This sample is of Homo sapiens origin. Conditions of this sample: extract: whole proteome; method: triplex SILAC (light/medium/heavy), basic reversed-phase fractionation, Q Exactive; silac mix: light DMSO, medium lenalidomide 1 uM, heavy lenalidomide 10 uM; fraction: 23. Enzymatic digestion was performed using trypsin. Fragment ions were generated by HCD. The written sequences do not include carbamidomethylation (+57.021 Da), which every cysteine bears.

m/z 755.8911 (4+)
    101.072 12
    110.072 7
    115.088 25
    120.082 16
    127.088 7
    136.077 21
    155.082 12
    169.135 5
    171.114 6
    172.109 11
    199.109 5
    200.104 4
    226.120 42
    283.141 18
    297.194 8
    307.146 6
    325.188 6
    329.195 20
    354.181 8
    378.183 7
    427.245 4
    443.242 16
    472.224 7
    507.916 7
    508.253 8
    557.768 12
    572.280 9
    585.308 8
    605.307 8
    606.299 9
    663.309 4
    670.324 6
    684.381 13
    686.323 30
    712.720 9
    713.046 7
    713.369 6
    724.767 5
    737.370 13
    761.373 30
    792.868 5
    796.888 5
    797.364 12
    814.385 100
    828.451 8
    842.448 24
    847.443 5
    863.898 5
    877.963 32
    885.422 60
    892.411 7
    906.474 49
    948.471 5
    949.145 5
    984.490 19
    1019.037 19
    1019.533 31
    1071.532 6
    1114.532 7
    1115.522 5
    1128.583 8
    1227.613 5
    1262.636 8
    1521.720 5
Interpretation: TPLCLVYCVRPGGPIAGPQVAGANENPGR, secure, 99%
Theoretical neutral mass: 3019.5120 Da
Precursor mass error: +7.7 ppm
Bond coverage: 17 of 28
Species: Homo sapiens
Residues the ladder does not order: T1-P2, L3-C4, C8-R10, P11-G13, P14-I15, P18-Q19, G22-A23, P27-R29
Matched peaks:
814.385 → y8
885.422 → y9
906.474 → b17^2
226.120 → int(PQ)
877.963 → b16^2
1019.533 → b19^2 isotope
686.323 → y6
842.448 → b15^2
136.077 → immonium Y
329.195 → y3
984.490 → y10
1019.037 → b19^2
283.141 → int(GPQ)
443.242 → y4
737.370 → b13^2
684.381 → b6
101.072 → immonium Q
797.364 → y8-NH3
155.082 → int(PG)
572.280 → y5
605.307 → y12^2
354.181 → int(AGPQ)
1262.636 → b10
585.308 → b5
472.224 → b4
127.088 → int(PG-CO)
171.114 → a2
325.188 → int(PQV)
199.109 → b2
847.443 → b7
200.104 → int(AGA)